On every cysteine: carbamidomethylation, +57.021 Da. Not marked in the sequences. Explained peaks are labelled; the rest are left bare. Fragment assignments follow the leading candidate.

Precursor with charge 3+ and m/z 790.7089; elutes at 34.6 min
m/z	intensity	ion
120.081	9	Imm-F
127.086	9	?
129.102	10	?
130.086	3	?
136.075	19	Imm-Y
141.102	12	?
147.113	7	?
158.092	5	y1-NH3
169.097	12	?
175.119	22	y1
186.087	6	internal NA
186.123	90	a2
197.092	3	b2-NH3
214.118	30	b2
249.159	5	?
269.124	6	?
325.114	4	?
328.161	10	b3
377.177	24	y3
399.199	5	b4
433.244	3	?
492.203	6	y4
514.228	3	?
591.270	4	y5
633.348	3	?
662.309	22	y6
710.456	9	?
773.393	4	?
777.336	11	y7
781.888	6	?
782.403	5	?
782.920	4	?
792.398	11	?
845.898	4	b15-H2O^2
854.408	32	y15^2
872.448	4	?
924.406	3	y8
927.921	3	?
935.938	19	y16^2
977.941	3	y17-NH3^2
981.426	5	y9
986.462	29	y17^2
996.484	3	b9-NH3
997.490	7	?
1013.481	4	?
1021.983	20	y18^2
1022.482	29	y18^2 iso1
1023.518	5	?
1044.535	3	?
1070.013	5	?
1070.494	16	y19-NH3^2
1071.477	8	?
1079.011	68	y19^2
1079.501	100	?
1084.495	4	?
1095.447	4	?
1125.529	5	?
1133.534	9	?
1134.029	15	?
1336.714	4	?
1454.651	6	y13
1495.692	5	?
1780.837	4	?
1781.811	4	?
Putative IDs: {"NVNATYPRPVYNGFDAVDSDR": "99%"}
Modified residues: none; Monoisotopic mass: 2369.1036 Da; Precursor mass error: +0.5 ppm; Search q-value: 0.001

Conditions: Proteins were proteolysed with trypsin. Tandem mass spectra were obtained on Q Exactive HF by means of HCD fragmentation.